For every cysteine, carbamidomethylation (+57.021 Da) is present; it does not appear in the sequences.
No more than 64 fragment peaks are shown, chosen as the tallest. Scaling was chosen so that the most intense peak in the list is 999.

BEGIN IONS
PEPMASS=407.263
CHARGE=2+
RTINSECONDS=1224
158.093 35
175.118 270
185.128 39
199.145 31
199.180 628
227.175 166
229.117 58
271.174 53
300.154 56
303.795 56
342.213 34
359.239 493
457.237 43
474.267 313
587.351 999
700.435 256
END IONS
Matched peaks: y1 175.118, y3 359.239, y4 474.267, y5 587.351, y6 700.435, b2 227.175, y1-NH3 158.093, y2-NH3 271.174, y3-NH3 342.213, y4-NH3 457.237, a2 199.180, AL internal 185.128, LD internal 229.117, LDA internal 300.154
Call: LLLDALR 99%
Matched intensity: 98%; Bonds covered: 5 of 6; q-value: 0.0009; Protein match: dITP/XTP pyrophosphatase (rdgB, Q8XCU5); Protein positions: 189-195; Observed mass: 812.511 Da; Residues whose order the peaks leave open: A5-L6

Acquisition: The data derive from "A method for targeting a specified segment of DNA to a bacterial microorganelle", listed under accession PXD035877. The specimen is from Escherichia coli. The sample: strain: JW0336 (Keio collection, lacI deletion); material: affinity-purified Pdu microcompartments; treatment: L-arabinose induction; dose: 0.4% L-arabinose; time: 1 h induction; medium: M9 minimal medium with 0.2% glucose; extract: SDS-PAGE gel band tryptic digest; method: nanoLC C18, solariX XR FT-ICR, HCD MS/MS. Proteins were digested with trypsin. For these spectra the fragmentation method was HCD.